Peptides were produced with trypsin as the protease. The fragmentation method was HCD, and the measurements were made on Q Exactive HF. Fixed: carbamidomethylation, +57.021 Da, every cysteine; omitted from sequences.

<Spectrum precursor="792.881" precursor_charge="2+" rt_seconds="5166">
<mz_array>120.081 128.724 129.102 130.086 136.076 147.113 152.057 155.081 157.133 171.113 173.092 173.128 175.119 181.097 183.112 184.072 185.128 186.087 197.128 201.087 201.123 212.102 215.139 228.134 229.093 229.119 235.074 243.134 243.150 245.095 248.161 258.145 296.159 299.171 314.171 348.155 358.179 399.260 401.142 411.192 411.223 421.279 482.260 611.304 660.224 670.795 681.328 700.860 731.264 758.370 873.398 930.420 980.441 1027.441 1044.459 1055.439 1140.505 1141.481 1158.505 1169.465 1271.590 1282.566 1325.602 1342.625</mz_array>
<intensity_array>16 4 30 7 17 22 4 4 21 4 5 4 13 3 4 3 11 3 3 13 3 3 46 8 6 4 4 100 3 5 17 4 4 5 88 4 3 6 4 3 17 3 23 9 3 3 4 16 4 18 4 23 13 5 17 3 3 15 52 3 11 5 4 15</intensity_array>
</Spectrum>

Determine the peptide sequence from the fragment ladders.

The 2+ precursor at m/z 792.881 corresponds to a neutral mass of 1583.747 Da.

The y-ion series, read from the C-terminus, with a start of 19.018 (water plus a proton):
y1 147.113: +128.095 = K
y2 248.161: +101.048 = T
y3 411.223: +163.062 = Y
y4 482.260: +71.037 = A
y5 611.304: +129.044 = E
y6 758.370: +147.066 = F
y7 873.398: +115.028 = D
y8 930.420: +57.022 = G
y9 1044.459: +114.039 = N
y10 1158.505: +114.046 = N
y11 1271.590: +113.085 = L/I
y12 1342.625: +71.035 = A
The last y ion falls 242.13 short of MH+, which corresponds to a gap that may be E + L/I, or K + N (this step gives no order)

b ladder from the N-terminus, baseline proton = 1.007:
b2 243.134: +242.127 = a gap that may be E + L/I, or K + N (this step gives no order)
b3 314.171: +71.037 = A

From these steps alone: <gap 242.127>ALNNGDFEAYTK. I and L are not distinguished.

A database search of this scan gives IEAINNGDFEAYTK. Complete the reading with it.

242.127 = IE (calculated 242.127)
The whole peptide comes to 1583.747 Da, against 1583.747 measured.

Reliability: very strong, 99%
Assigned peaks: F immonium at 120.081, y1-H2O at 129.102, y1-NH3 at 130.086, Y immonium at 136.076, y1 at 147.113, int AI-CO at 157.133, int EA-CO at 173.092, int AI at 185.128, int EA at 201.087, a2 at 215.139, int IN at 228.134, int NN at 229.093, b2 at 243.134, y2 at 248.161, b3-H2O at 296.159, int AIN at 299.171, b3 at 314.171, int FEA at 348.155, int NNGD at 401.142, y3 at 411.223, y4 at 482.260, y5 at 611.304, y6 at 758.370, y7 at 873.398, y8 at 930.420, y9-NH3 at 1027.441, y9 at 1044.459, y10-H2O at 1140.505, y10-NH3 at 1141.481, y10 at 1158.505, y11 at 1271.590, y12-NH3 at 1325.602, y12 at 1342.625